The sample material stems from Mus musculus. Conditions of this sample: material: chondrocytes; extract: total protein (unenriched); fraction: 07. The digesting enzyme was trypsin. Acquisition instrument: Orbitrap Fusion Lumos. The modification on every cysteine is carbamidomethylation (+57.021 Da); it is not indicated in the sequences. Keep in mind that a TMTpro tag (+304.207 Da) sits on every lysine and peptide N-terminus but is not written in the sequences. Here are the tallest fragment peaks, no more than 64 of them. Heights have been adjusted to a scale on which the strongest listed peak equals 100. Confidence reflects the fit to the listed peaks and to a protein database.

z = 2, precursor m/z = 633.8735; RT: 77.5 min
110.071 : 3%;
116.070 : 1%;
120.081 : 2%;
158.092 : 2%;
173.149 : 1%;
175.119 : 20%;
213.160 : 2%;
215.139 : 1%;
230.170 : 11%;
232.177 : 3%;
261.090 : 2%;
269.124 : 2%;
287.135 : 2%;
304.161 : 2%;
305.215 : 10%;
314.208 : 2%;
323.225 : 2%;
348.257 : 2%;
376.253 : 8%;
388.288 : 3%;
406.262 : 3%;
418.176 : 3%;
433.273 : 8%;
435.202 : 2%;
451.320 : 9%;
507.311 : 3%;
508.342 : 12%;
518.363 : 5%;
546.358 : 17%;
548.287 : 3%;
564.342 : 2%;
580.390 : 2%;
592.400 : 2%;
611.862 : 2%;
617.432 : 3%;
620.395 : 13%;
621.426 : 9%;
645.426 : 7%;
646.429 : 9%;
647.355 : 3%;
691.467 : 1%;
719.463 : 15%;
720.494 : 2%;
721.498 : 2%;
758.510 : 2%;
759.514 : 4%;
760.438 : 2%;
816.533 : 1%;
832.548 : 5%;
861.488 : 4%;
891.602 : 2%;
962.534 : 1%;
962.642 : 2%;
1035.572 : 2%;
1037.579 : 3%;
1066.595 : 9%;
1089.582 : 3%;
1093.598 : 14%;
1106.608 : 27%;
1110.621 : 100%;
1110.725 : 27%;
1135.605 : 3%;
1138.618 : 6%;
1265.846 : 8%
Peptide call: TTLVIMER, secure
Formula: C49[13C]7H100N12[15N]2O16S
Cleavages seen: 7 of 7
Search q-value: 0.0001
Precursor neutral mass: 1265.732 Da
Fragment matches:
110.071 : 3% <?>;
116.070 : 1% <?>;
120.081 : 2% <?>;
158.092 : 2% <y1-NH3>;
173.149 : 1% <?>;
175.119 : 20% <y1>;
213.160 : 2% <?>;
215.139 : 1% <?>;
230.170 : 11% <?>;
232.177 : 3% <?>;
261.090 : 2% <?>;
269.124 : 2% <?>;
287.135 : 2% <y2-NH3>;
304.161 : 2% <y2>;
305.215 : 10% <intact tag>;
314.208 : 2% <?>;
323.225 : 2% <?>;
348.257 : 2% <?>;
376.253 : 8% <?>;
388.288 : 3% <?>;
406.262 : 3% <b1>;
418.176 : 3% <y3-NH3>;
433.273 : 8% <?>;
435.202 : 2% <y3>;
451.320 : 9% <?>;
507.311 : 3% <b2>;
508.342 : 12% <?>;
518.363 : 5% <?>;
546.358 : 17% <?>;
548.287 : 3% <y4>;
564.342 : 2% <?>;
580.390 : 2% <?>;
592.400 : 2% <a3>;
611.862 : 2% <?>;
617.432 : 3% <?>;
620.395 : 13% <b3>;
621.426 : 9% <?>;
645.426 : 7% <?>;
646.429 : 9% <?>;
647.355 : 3% <y5>;
691.467 : 1% <a4>;
719.463 : 15% <b4>;
720.494 : 2% <?>;
721.498 : 2% <?>;
758.510 : 2% <?>;
759.514 : 4% <?>;
760.438 : 2% <y6>;
816.533 : 1% <?>;
832.548 : 5% <b5>;
861.488 : 4% <y7>;
891.602 : 2% <?>;
962.534 : 1% <?>;
962.642 : 2% <?>;
1035.572 : 2% <?>;
1037.579 : 3% <?>;
1066.595 : 9% <?>;
1089.582 : 3% <?>;
1093.598 : 14% <?>;
1106.608 : 27% <?>;
1110.621 : 100% <?>;
1110.725 : 27% <?>;
1135.605 : 3% <?>;
1138.618 : 6% <?>;
1265.846 : 8% <?>
Likely co-fragmented peptide: AGLVIGK (2+, m/z 633.43): b2 433.273, y1 451.320, y2 508.342, b3 546.358, y3 621.426, b4 645.426, y4 720.494, b5 758.510